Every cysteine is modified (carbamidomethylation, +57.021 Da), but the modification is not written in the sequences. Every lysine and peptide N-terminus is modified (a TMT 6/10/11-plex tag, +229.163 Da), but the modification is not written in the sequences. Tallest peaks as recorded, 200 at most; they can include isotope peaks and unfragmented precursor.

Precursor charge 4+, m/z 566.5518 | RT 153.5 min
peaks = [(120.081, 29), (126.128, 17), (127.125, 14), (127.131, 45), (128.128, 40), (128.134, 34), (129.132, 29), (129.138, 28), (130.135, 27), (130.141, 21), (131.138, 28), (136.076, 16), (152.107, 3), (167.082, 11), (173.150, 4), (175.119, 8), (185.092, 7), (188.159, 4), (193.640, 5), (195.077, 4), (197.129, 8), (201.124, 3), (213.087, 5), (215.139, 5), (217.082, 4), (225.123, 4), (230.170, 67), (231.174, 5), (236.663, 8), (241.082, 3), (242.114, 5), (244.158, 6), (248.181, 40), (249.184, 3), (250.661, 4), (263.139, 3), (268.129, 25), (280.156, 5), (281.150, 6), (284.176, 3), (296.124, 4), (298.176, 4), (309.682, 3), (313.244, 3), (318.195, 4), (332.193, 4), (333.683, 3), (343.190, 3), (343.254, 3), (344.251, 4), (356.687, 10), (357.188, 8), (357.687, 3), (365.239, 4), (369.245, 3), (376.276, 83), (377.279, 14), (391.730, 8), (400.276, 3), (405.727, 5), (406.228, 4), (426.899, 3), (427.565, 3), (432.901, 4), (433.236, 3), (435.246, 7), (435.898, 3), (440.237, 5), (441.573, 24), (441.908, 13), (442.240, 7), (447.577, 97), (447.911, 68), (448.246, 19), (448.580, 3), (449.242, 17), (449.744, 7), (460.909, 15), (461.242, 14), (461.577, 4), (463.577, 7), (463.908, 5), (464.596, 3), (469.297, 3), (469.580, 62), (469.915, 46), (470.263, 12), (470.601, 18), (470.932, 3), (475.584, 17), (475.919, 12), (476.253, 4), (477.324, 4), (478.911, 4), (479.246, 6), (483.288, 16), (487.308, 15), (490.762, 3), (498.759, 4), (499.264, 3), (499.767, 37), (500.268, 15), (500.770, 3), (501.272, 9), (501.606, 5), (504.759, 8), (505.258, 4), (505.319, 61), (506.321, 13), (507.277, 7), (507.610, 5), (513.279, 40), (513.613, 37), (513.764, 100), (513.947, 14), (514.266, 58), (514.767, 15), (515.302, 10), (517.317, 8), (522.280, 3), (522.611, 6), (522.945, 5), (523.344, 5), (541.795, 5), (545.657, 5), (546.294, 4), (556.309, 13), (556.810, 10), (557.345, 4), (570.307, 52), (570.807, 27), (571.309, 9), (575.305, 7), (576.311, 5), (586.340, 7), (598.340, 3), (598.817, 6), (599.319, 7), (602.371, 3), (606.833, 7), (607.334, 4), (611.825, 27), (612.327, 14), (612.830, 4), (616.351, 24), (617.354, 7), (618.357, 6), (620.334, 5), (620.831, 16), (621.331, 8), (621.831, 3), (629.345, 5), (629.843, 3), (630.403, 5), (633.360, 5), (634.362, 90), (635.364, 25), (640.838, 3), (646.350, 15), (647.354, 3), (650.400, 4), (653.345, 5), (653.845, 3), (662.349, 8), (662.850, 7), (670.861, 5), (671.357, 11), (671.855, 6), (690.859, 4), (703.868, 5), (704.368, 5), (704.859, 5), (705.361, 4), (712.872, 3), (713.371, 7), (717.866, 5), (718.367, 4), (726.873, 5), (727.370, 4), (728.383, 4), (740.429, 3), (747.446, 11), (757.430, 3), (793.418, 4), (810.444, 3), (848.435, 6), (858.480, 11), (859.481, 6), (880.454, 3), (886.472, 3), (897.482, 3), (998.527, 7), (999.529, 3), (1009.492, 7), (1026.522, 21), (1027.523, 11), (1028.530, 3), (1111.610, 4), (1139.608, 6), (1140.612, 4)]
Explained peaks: {"376.276": "y1 +K", "505.319": "y2 +E", "634.362": "y3 +E", "747.446": "y4 +L", "193.640": "b1^2 +R", "250.661": "b2^2 +N", "332.193": "b3^2 +Y", "810.444": "b4 +F", "405.727": "b4^2", "897.482": "b5 +S", "449.242": "b5^2", "1026.522": "b6 +E", "513.764": "b6^2", "1139.608": "b7 +L", "570.307": "b7^2", "620.831": "b8^2 +T", "487.308": "y2-H2O", "244.158": "y2-H2O^2", "616.351": "y3-H2O", "858.480": "y5-H2O", "483.288": "b2-NH3", "646.350": "b3-NH3", "793.418": "b4-NH3", "880.454": "b5-NH3", "440.237": "b5-H2O^2", "1009.492": "b6-NH3", "504.759": "b6-H2O^2", "611.825": "b8-H2O^2", "998.527": "a6", "1111.610": "a7", "197.129": "int LT-H2O", "215.139": "int LT", "217.082": "int SE", "120.081": "imm. F", "136.076": "imm. Y", "230.170": "cleaved tag", "126.128": "reporter", "127.125": "reporter", "127.131": "reporter", "128.128": "reporter", "128.134": "reporter", "129.132": "reporter", "129.138": "reporter", "130.135": "reporter", "130.141": "reporter", "131.138": "reporter", "231.174": "cleaved tag M+1", "377.279": "y1 M+1", "406.228": "b4^2 M+1", "449.744": "b5^2 M+1", "505.258": "b6-H2O^2 M+1", "506.321": "y2 M+1", "514.266": "b6^2 M+1", "514.767": "b6^2 M+2", "570.807": "b7^2 M+1", "571.309": "b7^2 M+2", "612.327": "b8-H2O^2 M+1", "612.830": "b8-H2O^2 M+2", "617.354": "y3-H2O M+1", "618.357": "y3-H2O M+2", "621.331": "b8^2 M+1", "621.831": "b8^2 M+2", "635.364": "y3 M+1", "647.354": "b3-NH3 M+1", "859.481": "y5-H2O M+1", "999.529": "a6 M+1", "1027.523": "b6 M+1", "1028.530": "b6 M+2", "1140.612": "b7 M+1"}
Interpretation: RNYFSELTM[+15.9949]ELEEK [highly likely]
Molecular formula: C94[13C]8H161N21[15N]2O32S | Calculated mass: 2262.1608 Da | Error: +7.6 ppm | Share of listed intensity explained: 52% | Protein match: Microtubule-actin cross-linking factor 1, isoforms 1/2/3/4/5 (MACF1, Q9UPN3) | Location: 719-732 | Taxon: Homo sapiens | Measured neutral mass: 2262.178 Da | Residues whose order the peaks leave open: M9-E10

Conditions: Origin (species): Homo sapiens. Sample conditions: material: lung tissue; clinical group: never-smoker lung adenocarcinoma without EGFR or ALK alteration; extract: tryptic peptides, high-pH reversed-phase fraction, global proteome; fraction: 21. Digestion enzyme: trypsin. Acquisition details: instrument Q Exactive, fragmentation HCD.